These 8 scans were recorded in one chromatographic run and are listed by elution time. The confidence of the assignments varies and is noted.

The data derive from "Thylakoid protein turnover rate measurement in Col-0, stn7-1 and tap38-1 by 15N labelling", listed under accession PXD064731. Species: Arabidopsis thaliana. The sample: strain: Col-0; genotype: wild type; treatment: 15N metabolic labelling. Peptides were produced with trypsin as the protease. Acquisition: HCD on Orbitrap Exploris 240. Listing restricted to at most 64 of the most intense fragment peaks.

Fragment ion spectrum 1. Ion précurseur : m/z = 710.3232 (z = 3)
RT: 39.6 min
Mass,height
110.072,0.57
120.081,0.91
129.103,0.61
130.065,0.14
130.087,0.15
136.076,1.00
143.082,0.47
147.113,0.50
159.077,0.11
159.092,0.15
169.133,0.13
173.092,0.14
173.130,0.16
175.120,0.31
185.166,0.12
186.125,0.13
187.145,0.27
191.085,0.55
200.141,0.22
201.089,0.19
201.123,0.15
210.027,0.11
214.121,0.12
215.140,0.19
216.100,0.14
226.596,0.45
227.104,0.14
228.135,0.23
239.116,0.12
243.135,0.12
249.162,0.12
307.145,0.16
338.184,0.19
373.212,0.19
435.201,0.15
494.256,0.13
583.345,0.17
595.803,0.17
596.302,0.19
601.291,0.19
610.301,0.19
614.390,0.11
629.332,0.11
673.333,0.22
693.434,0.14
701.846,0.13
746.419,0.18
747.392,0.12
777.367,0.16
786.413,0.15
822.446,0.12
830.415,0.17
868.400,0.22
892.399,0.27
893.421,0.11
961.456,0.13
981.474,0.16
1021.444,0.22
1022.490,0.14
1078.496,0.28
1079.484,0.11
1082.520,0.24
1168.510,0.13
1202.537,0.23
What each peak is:
175.120,y1 +R
435.201,y3 +ME
777.367,y6 +QDV
892.399,y7 +D
1021.444,y8 +E
1168.510,y9 +F
830.415,b7
961.456,b8 +M
120.081,imm(F)
Leading candidate: KLTTC[Carbamidomethyl]PEMFEDQDVMER
Assignment confidence: 0.90
PTMs: carbamidomethylation on C5; Calculated mass: 2127.9275 Da; Precursor error: +9.5 ppm; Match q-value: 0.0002; Stretches of unproven order: K1-E7, Q12-V14, M15-E16

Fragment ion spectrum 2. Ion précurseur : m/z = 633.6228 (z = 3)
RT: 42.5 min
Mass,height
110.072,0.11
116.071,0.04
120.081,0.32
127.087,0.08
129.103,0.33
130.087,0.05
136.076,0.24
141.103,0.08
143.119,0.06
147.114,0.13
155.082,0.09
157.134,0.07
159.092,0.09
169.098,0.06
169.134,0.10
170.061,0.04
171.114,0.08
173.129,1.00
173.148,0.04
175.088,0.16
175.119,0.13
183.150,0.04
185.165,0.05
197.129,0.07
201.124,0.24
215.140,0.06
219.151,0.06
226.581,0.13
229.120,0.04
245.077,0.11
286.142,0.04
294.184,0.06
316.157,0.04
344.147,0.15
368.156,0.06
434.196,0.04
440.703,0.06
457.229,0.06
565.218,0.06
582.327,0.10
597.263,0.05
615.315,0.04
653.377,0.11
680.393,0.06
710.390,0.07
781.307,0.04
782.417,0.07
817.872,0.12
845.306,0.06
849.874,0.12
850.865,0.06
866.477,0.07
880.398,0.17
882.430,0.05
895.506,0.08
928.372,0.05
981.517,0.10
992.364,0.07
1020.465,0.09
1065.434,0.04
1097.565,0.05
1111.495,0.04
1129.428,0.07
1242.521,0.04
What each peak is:
147.114,y1 +K
845.306,y7
992.364,y8 +F
1129.428,y9 +H
565.218,y9^2+
1242.521,y10 +L
849.874,y14^2+
201.124,b2 +TV
129.103,y1-H2O
130.087,y1-NH3
928.372,y8-CH4SO
1065.434,y9-CH4SO
817.872,y14-CH4SO^2+
173.129,a2
344.147,internal VDE
457.229,internal DEVI
110.072,imm(H)
120.081,imm(F)
Leading candidate: TVDEVILHFGSM[Oxidation]C[Carbamidomethyl]C[Carbamidomethyl]SK
Assignment confidence: 0.90
PTMs: oxidation on M12, carbamidomethylation on C13 and carbamidomethylation on C14; Calculated mass: 1897.8372 Da; Precursor error: +4.9 ppm; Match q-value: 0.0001; Stretches of unproven order: T1-V2, D3-I6, G10-S15

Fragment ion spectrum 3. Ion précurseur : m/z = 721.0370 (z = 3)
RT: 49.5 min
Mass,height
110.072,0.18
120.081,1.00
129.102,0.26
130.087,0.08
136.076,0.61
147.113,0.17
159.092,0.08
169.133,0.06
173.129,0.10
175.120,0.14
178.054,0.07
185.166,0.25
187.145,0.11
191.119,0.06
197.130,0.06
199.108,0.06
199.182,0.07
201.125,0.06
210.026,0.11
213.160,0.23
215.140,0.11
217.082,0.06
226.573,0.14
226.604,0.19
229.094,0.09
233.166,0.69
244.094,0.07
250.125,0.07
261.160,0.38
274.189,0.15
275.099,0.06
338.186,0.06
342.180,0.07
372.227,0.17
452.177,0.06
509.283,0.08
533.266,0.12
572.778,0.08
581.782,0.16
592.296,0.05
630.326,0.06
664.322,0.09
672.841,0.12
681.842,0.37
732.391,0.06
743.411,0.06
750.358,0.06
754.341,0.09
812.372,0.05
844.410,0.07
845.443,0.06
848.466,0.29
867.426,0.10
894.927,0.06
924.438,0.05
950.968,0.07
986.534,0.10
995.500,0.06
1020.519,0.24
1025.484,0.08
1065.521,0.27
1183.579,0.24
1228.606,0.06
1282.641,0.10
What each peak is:
147.113,y1 +K
372.227,y3 +PQ
509.283,y4 +H
848.466,y7 +PLE
1020.519,y9 +GD
1183.579,y10 +Y
592.296,y10^2+
1282.641,y11 +V
950.968,y17^2+
261.160,b2 +FL
129.102,y1-H2O
130.087,y1-NH3
732.391,b7-H2O
233.166,a2
187.145,internal LT-CO
197.130,internal LT-H2O
215.140,internal LT
217.082,internal SE
110.072,imm(H)
120.081,imm(F)
136.076,imm(Y)
Leading candidate: FLLTSTSEVYGDPLEHPQK
Assignment confidence: 0.90
PTMs: none; Calculated mass: 2160.0739 Da; Precursor error: +7.1 ppm; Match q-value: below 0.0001; Stretches of unproven order: F1-L2, L3-E8, G11-D12, P13-E15, P17-Q18
Probably co-isolated: NNLISGVIPSDVGR, charge 2, m/z 720.90; its peaks: y1 175.120, b2 229.094, b3 342.180, y6 630.326, y7 743.411, y10 986.534

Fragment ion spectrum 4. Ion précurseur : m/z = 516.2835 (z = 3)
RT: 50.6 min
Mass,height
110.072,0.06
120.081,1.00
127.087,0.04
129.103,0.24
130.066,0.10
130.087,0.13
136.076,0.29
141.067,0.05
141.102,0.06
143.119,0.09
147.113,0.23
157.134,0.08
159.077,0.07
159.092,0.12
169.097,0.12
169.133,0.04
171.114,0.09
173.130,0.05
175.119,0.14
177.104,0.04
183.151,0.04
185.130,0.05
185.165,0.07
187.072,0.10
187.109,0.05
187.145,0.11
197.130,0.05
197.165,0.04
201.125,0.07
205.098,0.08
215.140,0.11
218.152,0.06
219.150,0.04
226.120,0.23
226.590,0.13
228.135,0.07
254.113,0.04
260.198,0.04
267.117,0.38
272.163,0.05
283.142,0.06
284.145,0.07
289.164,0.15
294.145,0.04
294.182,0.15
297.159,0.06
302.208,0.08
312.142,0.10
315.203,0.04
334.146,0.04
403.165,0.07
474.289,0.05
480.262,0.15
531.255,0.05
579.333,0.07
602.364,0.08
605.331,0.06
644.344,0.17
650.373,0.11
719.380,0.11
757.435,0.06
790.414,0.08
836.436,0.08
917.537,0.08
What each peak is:
147.113,y1 +K
260.198,y2 +L
474.289,y4 +DV
605.331,y5 +M
719.380,y6 +N
790.414,y7 +A
531.255,b4
644.344,b5 +L
757.435,b6 +L
129.103,y1-H2O
130.087,y1-NH3
Leading candidate: KC[Carbamidomethyl]ELLLANMDVLK
Assignment confidence: 0.90
PTMs: carbamidomethylation on C2; Calculated mass: 1545.8259 Da; Precursor error: +1.8 ppm; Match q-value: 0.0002; Stretches of unproven order: K1-L4, D10-V11

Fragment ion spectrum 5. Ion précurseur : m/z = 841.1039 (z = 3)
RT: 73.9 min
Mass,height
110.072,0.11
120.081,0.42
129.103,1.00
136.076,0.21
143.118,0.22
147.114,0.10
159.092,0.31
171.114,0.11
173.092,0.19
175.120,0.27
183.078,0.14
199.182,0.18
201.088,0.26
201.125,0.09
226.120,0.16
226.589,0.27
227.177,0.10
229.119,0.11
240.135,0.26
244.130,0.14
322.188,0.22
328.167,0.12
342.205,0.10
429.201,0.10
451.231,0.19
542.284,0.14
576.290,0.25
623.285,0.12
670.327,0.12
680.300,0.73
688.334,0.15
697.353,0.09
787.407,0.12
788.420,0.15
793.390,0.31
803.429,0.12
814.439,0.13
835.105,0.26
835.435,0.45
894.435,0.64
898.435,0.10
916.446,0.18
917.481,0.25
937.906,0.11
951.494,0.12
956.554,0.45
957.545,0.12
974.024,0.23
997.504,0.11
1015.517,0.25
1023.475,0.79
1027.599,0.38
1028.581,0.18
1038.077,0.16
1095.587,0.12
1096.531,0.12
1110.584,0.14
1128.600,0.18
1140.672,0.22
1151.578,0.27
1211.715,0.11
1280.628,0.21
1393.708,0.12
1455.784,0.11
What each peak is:
175.120,y1 +R
322.188,y2 +F
451.231,y3 +E
226.120,y3^2+
623.285,y5 +GD
680.300,y6 +G
793.390,y7 +I
894.435,y8 +T
1023.475,y9 +E
1151.578,y10 +K
576.290,y10^2+
1280.628,y11 +E
1393.708,y12 +L
697.353,y12^2+
803.429,y14^2+ +VL
917.481,y16^2+ +VE
974.024,y17^2+ +L
1038.077,y18^2+ +K
1095.587,y19^2+ +D
201.088,b2 +EA
688.334,b6
787.407,b7 +V
916.446,b8 +E
1015.517,b9 +V
1128.600,b10 +L
814.439,b14^2+
183.078,b2-H2O
670.327,b6-H2O
898.435,b8-H2O
997.504,b9-H2O
1110.584,b10-H2O
173.092,a2
835.105,p-H2O^3+
835.435,p-NH3^3+
143.118,internal IG-CO
171.114,internal IG
199.182,internal LL-CO
201.125,internal VE-CO
227.177,internal LL
229.119,internal VE
244.130,internal DK
342.205,internal LVE
120.081,imm(F)
Leading candidate: EAMDKLVEVLLEKETIGGDEFR
Assignment confidence: 0.99
PTMs: none; Calculated mass: 2520.2782 Da; Precursor error: +4.6 ppm; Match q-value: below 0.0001; Stretches of unproven order: E1-A2, G18-D19

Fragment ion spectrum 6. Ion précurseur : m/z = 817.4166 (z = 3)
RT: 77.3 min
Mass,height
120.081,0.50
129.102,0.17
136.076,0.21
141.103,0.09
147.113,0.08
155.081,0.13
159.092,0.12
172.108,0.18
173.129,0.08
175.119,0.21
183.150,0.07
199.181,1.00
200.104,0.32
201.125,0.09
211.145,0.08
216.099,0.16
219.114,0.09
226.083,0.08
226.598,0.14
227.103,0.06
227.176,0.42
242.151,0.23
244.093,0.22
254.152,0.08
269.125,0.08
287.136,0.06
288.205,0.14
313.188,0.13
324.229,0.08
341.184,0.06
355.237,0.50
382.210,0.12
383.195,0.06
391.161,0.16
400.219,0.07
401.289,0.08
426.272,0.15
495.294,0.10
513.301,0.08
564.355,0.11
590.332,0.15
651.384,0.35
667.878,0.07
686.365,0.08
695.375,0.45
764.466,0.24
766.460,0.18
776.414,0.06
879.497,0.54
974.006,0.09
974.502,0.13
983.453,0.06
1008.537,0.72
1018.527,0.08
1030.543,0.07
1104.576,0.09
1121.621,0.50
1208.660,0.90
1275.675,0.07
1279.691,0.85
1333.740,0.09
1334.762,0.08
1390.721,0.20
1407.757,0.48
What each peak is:
147.113,y1 +K
590.332,y5
776.414,y6 +W
1018.527,y8 +IE
1275.675,y10 +KE
974.006,y17^2+
1030.543,y18^2+ +L
244.093,b2 +NE
391.161,b3 +F
129.102,y1-H2O
226.083,b2-H2O
216.099,a2
120.081,imm(F)
159.092,imm(W)
974.502,y17^2+ isotope
Leading candidate: NEFLSGVAEEVKEIEWPAFQK
Assignment confidence: 0.90
PTMs: none; Calculated mass: 2449.2165 Da; Precursor error: +4.7 ppm; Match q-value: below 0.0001; Stretches of unproven order: N1-E2, S5-V11, K12-E13, I14-E15, P17-Q20
Probably co-isolated: IIQASLEDISYLLR, charge 2, m/z 817.46; its peaks: y1 175.119, b2 227.176, y2 288.205, b3 355.237, y3 401.289, b4 426.272, b5 513.301, y4 564.355, y5 651.384, y6 764.466, y7 879.497, y8 1008.537, y9 1121.621, y10 1208.660, y11 1279.691, y12 1407.757

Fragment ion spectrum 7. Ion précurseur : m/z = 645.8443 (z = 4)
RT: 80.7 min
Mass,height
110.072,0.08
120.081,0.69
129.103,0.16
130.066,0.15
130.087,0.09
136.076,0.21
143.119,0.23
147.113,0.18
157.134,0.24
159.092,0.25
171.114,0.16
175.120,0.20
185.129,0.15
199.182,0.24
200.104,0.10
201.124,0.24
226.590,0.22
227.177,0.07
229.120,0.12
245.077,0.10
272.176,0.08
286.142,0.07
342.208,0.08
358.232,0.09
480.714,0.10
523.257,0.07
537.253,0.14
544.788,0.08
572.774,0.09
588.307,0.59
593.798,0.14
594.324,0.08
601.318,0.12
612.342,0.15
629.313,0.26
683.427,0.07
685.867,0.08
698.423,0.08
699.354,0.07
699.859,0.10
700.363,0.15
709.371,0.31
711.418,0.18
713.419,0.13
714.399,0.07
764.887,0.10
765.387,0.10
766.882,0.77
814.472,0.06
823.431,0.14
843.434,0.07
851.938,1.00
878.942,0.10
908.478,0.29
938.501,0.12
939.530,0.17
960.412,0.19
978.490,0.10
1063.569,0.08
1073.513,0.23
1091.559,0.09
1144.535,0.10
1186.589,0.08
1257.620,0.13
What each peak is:
147.113,y1 +K
601.318,y5
714.399,y6 +L
938.501,y8 +SH
699.354,y12^2+
764.887,y13^2+ +M
878.942,y15^2+ +DL
612.342,b6
711.418,b7 +V
939.530,b9 +LD
129.103,y1-H2O
130.087,y1-NH3
175.120,b3-H2O^2+
594.324,b6-H2O
110.072,imm(H)
159.092,imm(W)
699.859,y12^2+ isotope
700.363,y12^2+ 2nd isotope
765.387,y13^2+ isotope
Leading candidate: LRPGSTVLDLMSSWVSHLPEEVK
Assignment confidence: 0.90
PTMs: none; Calculated mass: 2579.3418 Da; Precursor error: +2.5 ppm; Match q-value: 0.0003; Stretches of unproven order: L1-T6, S12-V15, S16-H17, P19-V22

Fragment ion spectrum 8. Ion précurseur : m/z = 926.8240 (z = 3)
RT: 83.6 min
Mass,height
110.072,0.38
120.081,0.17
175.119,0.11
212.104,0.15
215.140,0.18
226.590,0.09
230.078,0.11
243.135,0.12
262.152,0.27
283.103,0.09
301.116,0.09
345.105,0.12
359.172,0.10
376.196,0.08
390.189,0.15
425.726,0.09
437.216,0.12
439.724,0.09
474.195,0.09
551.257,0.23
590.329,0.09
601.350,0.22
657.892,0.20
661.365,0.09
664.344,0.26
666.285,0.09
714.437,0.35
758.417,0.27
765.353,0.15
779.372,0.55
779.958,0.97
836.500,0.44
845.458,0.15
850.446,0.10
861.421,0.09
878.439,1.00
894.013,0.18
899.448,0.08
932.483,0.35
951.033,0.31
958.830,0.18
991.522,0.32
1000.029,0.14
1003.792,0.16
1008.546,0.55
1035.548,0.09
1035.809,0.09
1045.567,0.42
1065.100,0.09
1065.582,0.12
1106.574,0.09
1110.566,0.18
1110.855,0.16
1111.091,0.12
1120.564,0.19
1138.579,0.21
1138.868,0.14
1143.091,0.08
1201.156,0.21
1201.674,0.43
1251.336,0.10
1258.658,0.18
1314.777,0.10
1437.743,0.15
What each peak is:
175.119,y1 +R
899.448,y9
1045.567,y20^2+
243.135,b2 +EL
215.140,a2
110.072,imm(H)
Leading candidate: ELSDMLLTDTVLQHAVLPEAALGADR
Assignment confidence: 0.55